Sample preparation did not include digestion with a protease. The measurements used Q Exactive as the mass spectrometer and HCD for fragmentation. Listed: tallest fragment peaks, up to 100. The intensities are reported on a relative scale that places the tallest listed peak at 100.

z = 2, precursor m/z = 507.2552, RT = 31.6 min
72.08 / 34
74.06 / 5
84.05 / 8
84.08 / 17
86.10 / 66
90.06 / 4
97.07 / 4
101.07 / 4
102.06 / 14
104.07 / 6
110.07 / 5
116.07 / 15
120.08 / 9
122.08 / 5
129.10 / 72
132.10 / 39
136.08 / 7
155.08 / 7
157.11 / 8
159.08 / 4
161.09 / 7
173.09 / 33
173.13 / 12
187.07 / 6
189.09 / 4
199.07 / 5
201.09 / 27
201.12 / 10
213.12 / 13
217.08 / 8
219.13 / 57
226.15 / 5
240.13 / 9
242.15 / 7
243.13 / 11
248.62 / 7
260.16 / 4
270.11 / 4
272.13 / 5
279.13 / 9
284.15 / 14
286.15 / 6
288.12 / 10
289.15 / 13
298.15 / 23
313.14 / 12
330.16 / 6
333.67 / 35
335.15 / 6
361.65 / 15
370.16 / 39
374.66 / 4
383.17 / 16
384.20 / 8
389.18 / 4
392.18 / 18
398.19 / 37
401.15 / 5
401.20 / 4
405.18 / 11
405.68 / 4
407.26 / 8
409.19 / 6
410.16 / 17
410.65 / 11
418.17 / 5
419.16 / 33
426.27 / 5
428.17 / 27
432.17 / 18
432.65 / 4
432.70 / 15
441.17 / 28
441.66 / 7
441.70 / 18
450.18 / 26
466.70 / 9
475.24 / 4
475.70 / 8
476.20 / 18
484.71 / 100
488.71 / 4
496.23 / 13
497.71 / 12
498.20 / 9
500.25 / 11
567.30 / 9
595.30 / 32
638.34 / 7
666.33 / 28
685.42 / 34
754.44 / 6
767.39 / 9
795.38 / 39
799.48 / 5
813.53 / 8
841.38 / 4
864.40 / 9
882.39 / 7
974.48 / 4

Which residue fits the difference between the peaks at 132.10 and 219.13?
The residue mass of serine (S) is 87.03, which matches the gap of 87.03.

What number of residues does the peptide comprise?
Residues: 9.

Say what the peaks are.
132.10 -> y1 +L, 219.13 -> y2 +S, 272.13 -> b2 +RD, 409.19 -> b3 +H, 496.23 -> b4 +S, 248.62 -> b4^2, 595.30 -> b5 +V, 298.15 -> b5^2, 666.33 -> b6 +A, 333.67 -> b6^2, 795.38 -> b7 +E, 398.19 -> b7^2, 441.70 -> b8^2 +S, 201.12 -> y2-18, 330.16 -> y3-18, 401.20 -> y4-18, 289.15 -> b5-18^2, 389.18 -> b7-18^2, 864.40 -> b8-18, 432.70 -> b8-18^2, 567.30 -> a5, 638.34 -> a6, 270.11 -> AES-18 internal, 288.12 -> AES internal, 72.08 -> imm(V), 84.05 -> imm(E-18), 86.10 -> imm(L/I), 102.06 -> imm(E), 110.07 -> imm(H)

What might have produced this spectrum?
1. RDHSVAESL, probability 99%

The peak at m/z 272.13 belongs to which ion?
Ion b2 is the peak at m/z 272.13: the first 2 residues (RD), charge 1+.

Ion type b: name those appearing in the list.
b2, b3, b4, b5, b6, b7 and b8.